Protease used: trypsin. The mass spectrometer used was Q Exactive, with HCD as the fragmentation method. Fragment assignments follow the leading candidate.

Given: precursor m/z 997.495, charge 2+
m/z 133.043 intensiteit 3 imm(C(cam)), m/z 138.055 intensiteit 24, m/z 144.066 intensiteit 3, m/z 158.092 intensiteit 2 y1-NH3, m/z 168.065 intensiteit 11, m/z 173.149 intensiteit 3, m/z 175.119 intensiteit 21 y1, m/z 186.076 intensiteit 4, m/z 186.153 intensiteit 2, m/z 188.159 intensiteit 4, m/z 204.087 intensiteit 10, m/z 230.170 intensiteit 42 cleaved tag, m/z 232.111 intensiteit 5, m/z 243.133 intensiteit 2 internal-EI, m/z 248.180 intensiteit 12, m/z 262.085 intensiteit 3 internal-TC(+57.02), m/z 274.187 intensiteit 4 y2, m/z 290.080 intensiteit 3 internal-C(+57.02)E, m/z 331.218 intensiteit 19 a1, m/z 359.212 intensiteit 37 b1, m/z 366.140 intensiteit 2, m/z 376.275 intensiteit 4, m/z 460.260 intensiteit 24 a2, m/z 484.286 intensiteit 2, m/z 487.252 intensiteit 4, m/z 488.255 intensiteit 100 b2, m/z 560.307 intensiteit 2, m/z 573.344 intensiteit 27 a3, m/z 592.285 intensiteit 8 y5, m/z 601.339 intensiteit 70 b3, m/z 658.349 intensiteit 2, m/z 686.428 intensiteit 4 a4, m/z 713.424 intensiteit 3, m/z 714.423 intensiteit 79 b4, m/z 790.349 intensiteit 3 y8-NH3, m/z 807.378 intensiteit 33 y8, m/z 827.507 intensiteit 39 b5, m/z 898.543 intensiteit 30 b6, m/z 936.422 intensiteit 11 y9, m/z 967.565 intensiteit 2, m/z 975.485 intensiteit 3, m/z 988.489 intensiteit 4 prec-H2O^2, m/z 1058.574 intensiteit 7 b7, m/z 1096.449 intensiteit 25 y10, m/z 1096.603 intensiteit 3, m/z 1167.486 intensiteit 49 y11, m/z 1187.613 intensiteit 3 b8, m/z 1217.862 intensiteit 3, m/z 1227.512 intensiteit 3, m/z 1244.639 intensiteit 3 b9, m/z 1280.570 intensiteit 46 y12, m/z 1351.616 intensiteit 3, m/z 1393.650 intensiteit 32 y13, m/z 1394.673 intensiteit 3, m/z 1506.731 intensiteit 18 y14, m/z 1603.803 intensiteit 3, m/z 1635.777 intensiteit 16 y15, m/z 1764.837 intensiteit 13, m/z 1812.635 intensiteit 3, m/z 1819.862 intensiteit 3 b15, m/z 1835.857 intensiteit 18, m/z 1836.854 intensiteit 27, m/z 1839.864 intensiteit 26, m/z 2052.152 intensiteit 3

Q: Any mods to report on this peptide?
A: Yes, list a TMT 6/10/11-plex tag on the N-terminus, carbamidomethylation on C7 and carbamidomethylation on C14.

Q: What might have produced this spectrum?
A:
1) (+229.16)-EEILLAC(+57.02)EGGTGTC(+57.02)VR	99%

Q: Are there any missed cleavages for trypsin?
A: Missed sites: 0.

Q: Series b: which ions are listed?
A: b1, b2, b3, b4, b5, b6, b7, b8, b9 and b15.